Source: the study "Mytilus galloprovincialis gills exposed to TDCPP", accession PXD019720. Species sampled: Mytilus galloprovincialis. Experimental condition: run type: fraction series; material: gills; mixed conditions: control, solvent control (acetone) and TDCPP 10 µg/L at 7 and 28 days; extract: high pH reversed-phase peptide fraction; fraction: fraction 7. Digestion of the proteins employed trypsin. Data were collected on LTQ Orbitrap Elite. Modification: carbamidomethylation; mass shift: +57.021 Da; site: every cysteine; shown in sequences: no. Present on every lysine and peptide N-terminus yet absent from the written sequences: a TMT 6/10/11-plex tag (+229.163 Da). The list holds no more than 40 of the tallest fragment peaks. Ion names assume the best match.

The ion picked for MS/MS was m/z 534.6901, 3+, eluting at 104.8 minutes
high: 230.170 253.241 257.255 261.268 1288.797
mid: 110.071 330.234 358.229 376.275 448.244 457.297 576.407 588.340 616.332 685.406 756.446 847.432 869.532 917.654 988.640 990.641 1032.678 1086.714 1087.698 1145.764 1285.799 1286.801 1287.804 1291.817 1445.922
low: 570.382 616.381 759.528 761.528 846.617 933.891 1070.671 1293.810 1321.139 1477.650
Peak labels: 376.28 is y1+, 846.62 is y3+, 917.65 is y4+, 1032.68 is y5+, 1145.76 is y6+, 358.23 is b1+, 457.30 is b2+, 570.38 is b3+, 685.41 is b4+, 756.45 is b5+, 869.53 is b6+, 330.23 is a1+, 230.17 is tag ion
Leading candidate: QVLDAIKK (0.99)
Mods: only the fixed ones; Elemental formula: C65[13C]12H135N14[15N]3O18; Intensity explained: 23%; Precursor neutral mass: 1601.048 Da; Order not shown by the fragments: none